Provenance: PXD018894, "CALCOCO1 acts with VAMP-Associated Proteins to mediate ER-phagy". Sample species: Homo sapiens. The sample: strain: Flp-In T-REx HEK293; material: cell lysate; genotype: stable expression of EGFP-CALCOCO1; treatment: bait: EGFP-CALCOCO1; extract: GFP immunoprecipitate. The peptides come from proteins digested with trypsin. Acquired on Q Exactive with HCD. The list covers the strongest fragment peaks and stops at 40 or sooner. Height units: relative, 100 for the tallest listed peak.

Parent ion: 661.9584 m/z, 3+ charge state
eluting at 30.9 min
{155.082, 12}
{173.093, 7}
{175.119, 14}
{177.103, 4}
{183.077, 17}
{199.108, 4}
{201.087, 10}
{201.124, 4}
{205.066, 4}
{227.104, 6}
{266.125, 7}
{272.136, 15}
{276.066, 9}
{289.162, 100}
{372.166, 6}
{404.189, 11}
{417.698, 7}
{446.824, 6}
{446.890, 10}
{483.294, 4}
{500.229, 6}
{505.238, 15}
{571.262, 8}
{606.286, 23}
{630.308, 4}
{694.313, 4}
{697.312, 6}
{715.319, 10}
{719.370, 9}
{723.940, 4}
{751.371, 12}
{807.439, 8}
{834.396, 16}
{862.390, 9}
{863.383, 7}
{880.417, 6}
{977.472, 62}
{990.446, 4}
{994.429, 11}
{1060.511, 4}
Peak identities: 175.12 = y1, 266.13 = internal HQ, 272.14 = y2-17, 276.07 = internal C(+57.02)D, 289.16 = y2, 372.17 = b3, 404.19 = y3, 417.70 = y7^2, 500.23 = b4, 505.24 = y4, 571.26 = b5, 606.29 = y5, 697.31 = b7-18, 715.32 = b7, 719.37 = y6, 834.40 = y7, 862.39 = b8, 990.45 = b9, 994.43 = y8
Sequences that fit:
1. FSHQASGFQC(+57.02)DLTTN(+0.98)NR, 0.98
Calculated mass: 1982.8541 Da
Precursor error: -0.4 ppm
Backbone bonds with an ion: 13 of 16
Protein: Poly(A) RNA polymerase, mitochondrial (MTPAP, Q9NVV4)
Protein's organism: Homo sapiens